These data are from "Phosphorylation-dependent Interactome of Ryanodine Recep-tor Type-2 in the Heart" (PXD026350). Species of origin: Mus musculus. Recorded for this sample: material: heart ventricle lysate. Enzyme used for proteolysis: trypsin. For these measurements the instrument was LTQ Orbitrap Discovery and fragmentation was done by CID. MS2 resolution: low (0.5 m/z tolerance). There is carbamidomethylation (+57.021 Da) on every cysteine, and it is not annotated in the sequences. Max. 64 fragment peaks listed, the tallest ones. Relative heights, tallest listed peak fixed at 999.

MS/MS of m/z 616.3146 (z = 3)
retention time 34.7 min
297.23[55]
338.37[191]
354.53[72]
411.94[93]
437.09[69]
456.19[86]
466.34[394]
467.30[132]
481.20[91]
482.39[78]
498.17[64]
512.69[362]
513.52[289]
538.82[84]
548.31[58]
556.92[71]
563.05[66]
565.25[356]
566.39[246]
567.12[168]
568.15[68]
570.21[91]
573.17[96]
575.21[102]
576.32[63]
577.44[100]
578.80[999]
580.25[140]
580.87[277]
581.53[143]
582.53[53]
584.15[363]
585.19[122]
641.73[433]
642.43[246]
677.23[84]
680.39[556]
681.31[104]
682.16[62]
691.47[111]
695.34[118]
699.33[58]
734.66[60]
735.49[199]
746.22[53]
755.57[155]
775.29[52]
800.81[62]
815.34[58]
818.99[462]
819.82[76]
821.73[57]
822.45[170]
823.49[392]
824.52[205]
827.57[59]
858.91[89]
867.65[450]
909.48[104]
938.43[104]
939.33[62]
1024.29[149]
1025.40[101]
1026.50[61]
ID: LPAKPEVSSDE(me)DVQYR, high, 90%
Chemical formula: C80H127N21O29
Calculated mass: 1845.9109 Da
Mass error: +6.0 ppm
Source protein: Trifunctional enzyme subunit alpha, mitochondrial (Hadha, Q8BMS1)
Precursor neutral mass: 1845.922 Da
Fragment ions: y2 = 338.37, b8²⁺ = 411.94, y3 = 466.34, y3+i = 467.30, b10²⁺ = 512.69, y9²⁺ = 556.92, y4 = 565.25, y15³⁺ = 578.80, b11²⁺ = 584.15, b12²⁺ = 641.73, y5 = 680.39, y5+i = 681.31, b13²⁺ = 691.47, b7 = 735.49, b14²⁺ = 755.57, y14²⁺ = 818.99, b8 = 822.45, y6 = 823.49, y6+i = 824.52, y15²⁺ = 867.65, b9 = 909.48, y7 = 938.43, y7+i = 939.33